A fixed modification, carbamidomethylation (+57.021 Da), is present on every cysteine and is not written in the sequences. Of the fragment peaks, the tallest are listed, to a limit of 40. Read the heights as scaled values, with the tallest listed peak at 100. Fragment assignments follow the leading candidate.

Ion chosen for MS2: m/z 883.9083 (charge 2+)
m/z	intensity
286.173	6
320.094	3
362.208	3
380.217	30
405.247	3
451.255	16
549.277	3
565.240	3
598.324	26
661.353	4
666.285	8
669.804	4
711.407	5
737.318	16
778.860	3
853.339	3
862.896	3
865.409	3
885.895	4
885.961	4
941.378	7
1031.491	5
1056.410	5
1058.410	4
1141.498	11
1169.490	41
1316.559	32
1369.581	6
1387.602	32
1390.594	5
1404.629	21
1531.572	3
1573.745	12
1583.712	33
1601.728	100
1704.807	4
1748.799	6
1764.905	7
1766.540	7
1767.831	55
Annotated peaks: 380.217 (y2); 451.255 (y3); 598.324 (y4); 711.407 (y5); 565.240 (b5); 666.285 (b6); 737.318 (b7); 941.378 (b9); 1056.410 (b10); 1169.490 (b11); 1316.559 (b12); 1387.602 (b13); 1601.728 (b14); 362.208 (y2-H2O); 1369.581 (b13-H2O); 1583.712 (b14-H2O); 1141.498 (a11); 320.094 (int. GM[+15.9949]D)
Best hit: HPESNTAGM[+15.9949]DIFAK[+86.0368]F [0.90]
Mods: oxidation on M9 and hydroxyisobutyrylation on K14
Elemental formula: C78H115N19O26S
Calculated monoisotopic mass: 1765.7981 Da
Mass error: +2.2 ppm
Matched intensity: 69%
Cleavages seen: 9 of 14
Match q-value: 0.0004
Protein's organism: Mus musculus
Measured neutral mass: 1765.802 Da
Peptide ends: one end was not made by the enzyme

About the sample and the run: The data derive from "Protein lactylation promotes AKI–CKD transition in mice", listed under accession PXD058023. Sampled organism(s): Mus musculus. Proteolysis: trypsin. Instrument of acquisition: timsTOF Pro. These are deconvoluted peaks, so an ion of higher charge, the precursor included, can appear at its 1+ m/z.